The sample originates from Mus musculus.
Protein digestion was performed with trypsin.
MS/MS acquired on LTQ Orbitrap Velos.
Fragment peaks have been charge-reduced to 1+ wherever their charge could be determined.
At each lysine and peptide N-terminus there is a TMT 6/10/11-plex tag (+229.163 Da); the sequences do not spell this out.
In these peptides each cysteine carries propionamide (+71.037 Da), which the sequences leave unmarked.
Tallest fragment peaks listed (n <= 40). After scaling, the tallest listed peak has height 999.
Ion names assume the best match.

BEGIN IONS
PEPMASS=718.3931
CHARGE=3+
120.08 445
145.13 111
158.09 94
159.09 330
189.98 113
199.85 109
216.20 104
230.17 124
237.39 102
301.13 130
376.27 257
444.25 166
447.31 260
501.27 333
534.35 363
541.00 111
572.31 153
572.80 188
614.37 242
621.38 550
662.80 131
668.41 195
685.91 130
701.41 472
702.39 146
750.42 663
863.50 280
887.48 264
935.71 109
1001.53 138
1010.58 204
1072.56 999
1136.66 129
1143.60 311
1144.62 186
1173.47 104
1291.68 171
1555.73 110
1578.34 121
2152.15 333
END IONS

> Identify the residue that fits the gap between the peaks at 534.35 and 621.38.
Measured gap 87.03 versus residue mass 87.03: a match to serine (S).

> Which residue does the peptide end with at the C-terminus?
Lysine, symbol K.

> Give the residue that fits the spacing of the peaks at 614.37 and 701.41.
Gap 87.04: serine (S), residue mass 87.03.

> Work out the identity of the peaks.
120.08 = immonium F, 159.09 = immonium W, 230.17 = intact tag, 301.13 = WN internal, 376.27 = y1, 447.31 = y2, 534.35 = y3, 614.37 = b4, 621.38 = y4, 701.41 = b5, 750.42 = y5, 863.50 = y6, 887.48 = b6, 1001.53 = b7, 1010.58 = y7, 1072.56 = b8, 1143.60 = b9

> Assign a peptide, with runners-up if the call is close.
ALAESWNAAFLESSAK, probability 99%

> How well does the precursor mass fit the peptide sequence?
With a calculated m/z of 718.3929, the error comes to +0.2 ppm.

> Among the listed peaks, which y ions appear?
y1, y2, y3, y4, y5, y6 and y7.

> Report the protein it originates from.
GTP-binding protein Rheb (Rheb, Q921J2), residues 136 to 151.

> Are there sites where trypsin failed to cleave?
No, none.